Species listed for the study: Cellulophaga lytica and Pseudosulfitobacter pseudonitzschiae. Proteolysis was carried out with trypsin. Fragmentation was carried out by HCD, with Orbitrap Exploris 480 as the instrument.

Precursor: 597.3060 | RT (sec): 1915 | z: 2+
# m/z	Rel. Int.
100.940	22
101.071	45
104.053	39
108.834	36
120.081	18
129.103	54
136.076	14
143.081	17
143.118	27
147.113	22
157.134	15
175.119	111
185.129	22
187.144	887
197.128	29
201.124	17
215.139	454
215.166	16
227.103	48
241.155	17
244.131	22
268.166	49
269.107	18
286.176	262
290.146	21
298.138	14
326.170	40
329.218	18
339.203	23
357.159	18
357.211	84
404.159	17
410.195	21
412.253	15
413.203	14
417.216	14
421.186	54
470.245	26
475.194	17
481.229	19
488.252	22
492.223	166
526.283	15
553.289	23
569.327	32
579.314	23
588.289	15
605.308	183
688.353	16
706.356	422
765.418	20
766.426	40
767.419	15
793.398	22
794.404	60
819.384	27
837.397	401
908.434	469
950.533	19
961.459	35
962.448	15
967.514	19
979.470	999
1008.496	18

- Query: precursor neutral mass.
  1192.597 Da, obtained as 2 × (m/z − 1.00728).

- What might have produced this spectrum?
  TLAAMTLAMDR, 99%

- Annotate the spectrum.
  y1 = 175.119, y2 = 290.146, y3 = 421.186, y4 = 492.223, y5 = 605.308, y6 = 706.356, y7 = 837.397, y8 = 908.434, y9 = 979.470, b2 = 215.139, b3 = 286.176, b4 = 357.211, b5 = 488.252, y3-NH3 = 404.159, y4-NH3 = 475.194, y7-H2O = 819.384, y7-H2O^2 = 410.195, y9-H2O = 961.459, y9-NH3 = 962.448, y9-H2O^2 = 481.229, b2-H2O = 197.128, b3-H2O = 268.166, b4-H2O = 339.203, b5-H2O = 470.245, a2 = 187.144, a4 = 329.218, internal-AA = 143.081, internal-LA-CO = 157.134, internal-LA = 185.129, internal-AMTL = 417.216, immonium M = 104.053

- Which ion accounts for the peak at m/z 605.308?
  The peak at m/z 605.308 belongs to y5, i.e. the last 5 residues (LAMDR), charge 1+.